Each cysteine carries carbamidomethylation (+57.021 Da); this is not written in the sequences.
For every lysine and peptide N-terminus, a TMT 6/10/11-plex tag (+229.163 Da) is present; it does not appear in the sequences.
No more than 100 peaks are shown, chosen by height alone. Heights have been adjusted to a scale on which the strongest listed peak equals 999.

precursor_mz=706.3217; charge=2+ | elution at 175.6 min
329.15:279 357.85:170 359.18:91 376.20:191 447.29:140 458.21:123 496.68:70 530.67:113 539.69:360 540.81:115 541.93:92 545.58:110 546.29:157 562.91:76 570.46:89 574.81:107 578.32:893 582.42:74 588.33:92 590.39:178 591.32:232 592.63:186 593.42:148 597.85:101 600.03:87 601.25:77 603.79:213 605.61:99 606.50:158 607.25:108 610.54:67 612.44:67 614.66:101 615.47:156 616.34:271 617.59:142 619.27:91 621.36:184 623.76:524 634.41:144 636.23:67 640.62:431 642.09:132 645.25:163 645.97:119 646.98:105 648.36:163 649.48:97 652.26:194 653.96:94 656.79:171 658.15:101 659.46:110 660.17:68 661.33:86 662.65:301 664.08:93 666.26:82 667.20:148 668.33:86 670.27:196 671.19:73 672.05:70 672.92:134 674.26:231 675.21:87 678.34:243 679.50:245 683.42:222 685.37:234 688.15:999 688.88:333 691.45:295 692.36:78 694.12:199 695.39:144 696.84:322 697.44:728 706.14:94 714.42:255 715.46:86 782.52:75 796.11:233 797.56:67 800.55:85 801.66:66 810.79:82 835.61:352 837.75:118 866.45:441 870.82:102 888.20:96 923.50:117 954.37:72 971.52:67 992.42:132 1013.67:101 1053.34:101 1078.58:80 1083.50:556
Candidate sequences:
1. EVGTSYGCYF 65%
Measured neutral mass: 1410.629 Da
Fragment assignments: y2 = 329.15, y4 = 546.29, y8 = 954.37, y9 = 1053.34, b1 = 359.18, b2 = 458.21, b4 = 616.34, b6 = 866.45, b7 = 923.50, b8 = 1083.50, b5-H2O = 685.37, a4 = 588.33, prec-H2O++ = 697.44

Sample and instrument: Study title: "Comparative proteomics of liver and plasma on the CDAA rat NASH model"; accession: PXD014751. Source species: Rattus norvegicus. Experimental condition: strain: Han Wistar (RjHan:WI); time: 12 weeks on diet; diet: CDAA and CSAA animals mixed in one TMT plex. Proteins were digested with trypsin. The instrument was Orbitrap Fusion Lumos, and the fragmentation method was CID. Low-resolution MS/MS; allow 0.5 m/z on fragment masses.